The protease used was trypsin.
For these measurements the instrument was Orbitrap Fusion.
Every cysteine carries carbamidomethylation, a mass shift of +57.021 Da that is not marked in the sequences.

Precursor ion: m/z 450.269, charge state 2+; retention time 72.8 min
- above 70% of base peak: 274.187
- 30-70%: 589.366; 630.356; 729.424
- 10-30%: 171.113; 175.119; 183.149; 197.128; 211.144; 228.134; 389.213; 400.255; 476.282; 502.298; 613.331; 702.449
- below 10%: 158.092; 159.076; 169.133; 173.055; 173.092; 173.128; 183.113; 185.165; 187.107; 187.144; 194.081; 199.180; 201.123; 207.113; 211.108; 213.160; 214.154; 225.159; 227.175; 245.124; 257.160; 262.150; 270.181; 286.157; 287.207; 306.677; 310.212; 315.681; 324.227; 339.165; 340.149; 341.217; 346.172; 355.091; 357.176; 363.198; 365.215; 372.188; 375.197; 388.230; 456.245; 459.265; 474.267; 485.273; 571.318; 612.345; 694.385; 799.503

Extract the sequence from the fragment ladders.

Converting the precursor at m/z 450.269 (2+) to neutral mass gives 898.523 Da.

y series from the C-terminal end, starting value H2O + H+ (19.018):
y1 175.119: +156.101 = R
y2 274.187: +99.068 = V
y3 389.213: +115.026 = D
y4 502.298: +113.085 = L/I
y5 630.356: +128.058 = Q
y6 729.424: +99.068 = V
Remaining mass between the last y ion and MH+: 170.11 = tentatively A + V, or G + L/I, order unknown

Take a proton (1.007) as the start and read the b series from the N-terminus:
b2 171.113: +170.106 = tentatively A + V, or G + L/I, order unknown
b3 270.181: +99.068 = V

Combined: <gap 170.106>VQLDVR. These steps give only the mass of each gap. L stands for leucine or isoleucine, which have the same mass.

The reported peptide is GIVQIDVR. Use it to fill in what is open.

Gap 170.106 -> GI (170.106)
Its calculated mass is 898.524 Da, and the precursor gives 898.523.

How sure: high, 99%
Matched peaks:
  158.092 y1-NH3
  171.113 b2
  175.119 y1
  185.165 internal IV-CO
  213.160 internal IV
  228.134 internal VQ
  257.160 y2-NH3
  270.181 b3
  274.187 y2
  306.677 y5-H2O²⁺
  315.681 y5²⁺
  341.217 internal IVQ
  357.176 internal QID
  365.215 y6²⁺
  372.188 y3-NH3
  389.213 y3
  456.245 internal VQID
  485.273 y4-NH3
  502.298 y4
  612.345 y5-H2O
  613.331 y5-NH3
  630.356 y5
  729.424 y6
Likely interfering peptide: VPIILTSR, 2+, precursor 449.79. Ions: b2 197.128, y2 262.150, b3 310.212, y3 363.198, y4 476.282, y5 589.366, y6 702.449, y7 799.503